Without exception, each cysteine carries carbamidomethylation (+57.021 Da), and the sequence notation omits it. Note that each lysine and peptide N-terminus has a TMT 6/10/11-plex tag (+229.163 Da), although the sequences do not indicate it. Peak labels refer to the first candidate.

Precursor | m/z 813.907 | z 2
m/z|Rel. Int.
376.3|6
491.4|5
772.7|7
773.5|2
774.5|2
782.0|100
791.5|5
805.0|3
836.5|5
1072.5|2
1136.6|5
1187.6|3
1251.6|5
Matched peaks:
  376.3 y1
  491.4 y2
  791.5 y5
  836.5 b6
  1136.6 b9
  1251.6 b10
  773.5 y5-H2O
  774.5 y5-NH3
  805.0 p-H2O(2+)
Possible identities:
#1 GSLSM(ox)DQGDDK	0.90
Modified residues: oxidation on M5
Molecular formula: C60[13C]8H113N15[15N]2O26S
Calculated monoisotopic mass: 1625.7972 Da
Bonds covered: 3 of 10
Taxon: Homo sapiens
Residues whose order the peaks leave open: G1-D6, Q7-D9

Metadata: The biological source of the sample is Homo sapiens. Sample conditions: run type: fraction series; strain: Jurkat; material: cells; health: T-cell acute lymphoblastic leukemia cell line; time: 4 hours; tmt channels: vehicle (DMSO) x3, ALV1 1 µM, ALV2 1 µM; fraction: 12. The digesting enzyme was trypsin. Instrument used: Orbitrap Fusion Lumos. Fragmentation used: CID. Fragment masses are of low resolution, good to about 0.5 m/z.